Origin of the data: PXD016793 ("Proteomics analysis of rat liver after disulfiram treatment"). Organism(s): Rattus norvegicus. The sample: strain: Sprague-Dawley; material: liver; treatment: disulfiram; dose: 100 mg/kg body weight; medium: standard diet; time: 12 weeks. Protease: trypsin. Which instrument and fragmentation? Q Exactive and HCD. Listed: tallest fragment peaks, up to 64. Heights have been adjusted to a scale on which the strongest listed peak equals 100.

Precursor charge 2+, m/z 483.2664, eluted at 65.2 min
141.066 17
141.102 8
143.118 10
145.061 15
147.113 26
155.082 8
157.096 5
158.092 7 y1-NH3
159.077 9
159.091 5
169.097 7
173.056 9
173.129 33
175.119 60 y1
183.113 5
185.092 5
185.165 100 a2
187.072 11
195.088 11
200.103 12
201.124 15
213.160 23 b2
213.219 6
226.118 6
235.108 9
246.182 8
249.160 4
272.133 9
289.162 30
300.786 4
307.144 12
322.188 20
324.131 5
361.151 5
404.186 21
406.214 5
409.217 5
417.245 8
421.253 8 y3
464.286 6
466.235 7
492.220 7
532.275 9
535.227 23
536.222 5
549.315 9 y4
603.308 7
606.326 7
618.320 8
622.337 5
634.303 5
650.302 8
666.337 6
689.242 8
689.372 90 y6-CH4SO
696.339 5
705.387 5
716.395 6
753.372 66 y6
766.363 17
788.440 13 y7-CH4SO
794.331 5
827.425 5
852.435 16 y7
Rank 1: IVGM(ox)QFVR - almost certain, 99%
Mods: oxidation on M4; Formula: C43H72N12O11S; Mass error: +1.9 ppm; Cleavages seen: 5 of 7; From protein: Dihydropyrimidine dehydrogenase [NADP(+)] (Dpyd, O89000); Position in protein: 403-410; Precursor neutral mass: 964.518 Da